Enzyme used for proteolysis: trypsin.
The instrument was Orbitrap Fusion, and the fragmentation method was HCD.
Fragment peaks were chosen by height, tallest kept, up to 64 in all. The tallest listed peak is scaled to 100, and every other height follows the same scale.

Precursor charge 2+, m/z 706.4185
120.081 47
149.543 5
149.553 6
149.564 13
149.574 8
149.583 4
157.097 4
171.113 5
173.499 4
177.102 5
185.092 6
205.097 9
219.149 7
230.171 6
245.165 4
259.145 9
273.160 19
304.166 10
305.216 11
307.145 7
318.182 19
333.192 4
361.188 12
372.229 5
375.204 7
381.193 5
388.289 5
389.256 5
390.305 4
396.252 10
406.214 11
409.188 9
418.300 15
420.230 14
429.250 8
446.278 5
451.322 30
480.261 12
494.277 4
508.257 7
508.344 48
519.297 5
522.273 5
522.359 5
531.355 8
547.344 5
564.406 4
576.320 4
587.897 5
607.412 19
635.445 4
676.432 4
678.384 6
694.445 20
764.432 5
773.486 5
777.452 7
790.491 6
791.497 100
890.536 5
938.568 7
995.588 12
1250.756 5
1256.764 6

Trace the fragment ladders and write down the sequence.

Precursor m/z = 706.4185, charge = 2+, neutral mass = 1410.822 Da.

y-ion ladder, read starting at the C-terminus, from H2O plus a proton (19.018):
y1 451.322: +432.304 = K(+304.21)
y2 508.344: +57.022 = G
y3 607.412: +99.068 = V
y4 694.445: +87.033 = S
y5 791.497: +97.052 = P
y6 938.568: +147.071 = F
y7 995.588: +57.020 = G
From the final y ion to the full peptide (MH+): 416.24 = a stretch of undetermined residues

b fragments, read from the N-terminus, starting with one proton (1.007):
b2 171.113: +170.106 = a gap, perhaps A + V, or G + L/I
b3 318.182: +147.069 = F

The complement of y 995.588 lies 99.07 from b 318.182: V

Reading, N- to C-terminus: (170.106 Da)FVGFPSVGK(+304.21) (unresolved stretches are given as masses).

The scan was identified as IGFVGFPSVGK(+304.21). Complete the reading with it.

170.106 = IG (calculated 170.106)
Whole peptide: calculated 1410.820 Da, measured 1410.822.

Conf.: firm
Fragment annotation: 451.322 -> y1; 508.344 -> y2; 607.412 -> y3; 694.445 -> y4; 791.497 -> y5; 396.252 -> y5²⁺; 938.568 -> y6; 995.588 -> y7; 171.113 -> b2; 318.182 -> b3; 676.432 -> y4-H2O; 773.486 -> y5-H2O; 157.097 -> int VG; 177.102 -> int GF-CO; 185.092 -> int PS; 205.097 -> int GF; 304.166 -> int GFV; 361.188 -> int GFVG; 120.081 -> imm(F); 305.216 -> intact tag